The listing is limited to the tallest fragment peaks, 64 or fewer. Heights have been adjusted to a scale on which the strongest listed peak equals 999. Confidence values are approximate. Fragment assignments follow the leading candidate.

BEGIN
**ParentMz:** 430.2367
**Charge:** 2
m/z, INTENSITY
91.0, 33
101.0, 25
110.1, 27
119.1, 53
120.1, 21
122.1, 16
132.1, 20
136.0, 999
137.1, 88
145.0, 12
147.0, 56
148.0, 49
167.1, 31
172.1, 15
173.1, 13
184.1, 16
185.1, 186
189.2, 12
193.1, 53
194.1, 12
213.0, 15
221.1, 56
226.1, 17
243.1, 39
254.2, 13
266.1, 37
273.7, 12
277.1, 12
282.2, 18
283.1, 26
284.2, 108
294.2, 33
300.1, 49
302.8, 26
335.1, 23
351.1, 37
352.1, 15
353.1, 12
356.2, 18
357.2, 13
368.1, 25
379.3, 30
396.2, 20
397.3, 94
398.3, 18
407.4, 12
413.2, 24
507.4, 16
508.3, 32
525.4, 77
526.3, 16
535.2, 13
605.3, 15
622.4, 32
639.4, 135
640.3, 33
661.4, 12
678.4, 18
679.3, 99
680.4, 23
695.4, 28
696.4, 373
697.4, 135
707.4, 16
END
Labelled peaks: y1-H2O = 167.1; y1 = 185.1; a2 = 193.1; b2 = 221.1; y2-H2O = 266.1; y2 = 284.2; b3 = 335.1; y3-H2O = 379.3; y3 = 397.3; y3 13C = 398.3; y4-NH3 = 508.3; y4 = 525.4; y4 13C = 526.3; y5-NH3 = 622.4; y5 = 639.4; y5 13C = 640.3; y6-NH3 = 679.3; y6-NH3 13C = 680.4; y6 = 696.4; y6 13C = 697.4
Call: YGNQLVR(+10) - confident
PTMs: a heavy SILAC label on R7
Calculated monoisotopic mass: 858.4587 Da
Bond coverage: 6 of 6
Taxon: Homo sapiens
Observed mass: 858.459 Da

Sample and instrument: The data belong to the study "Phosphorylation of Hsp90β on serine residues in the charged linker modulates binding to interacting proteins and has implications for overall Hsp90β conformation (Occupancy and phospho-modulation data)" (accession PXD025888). Sample source (organism): Homo sapiens. The peptides were measured on Orbitrap Fusion. Fragments were measured at unit resolution, so match them within 0.5 m/z.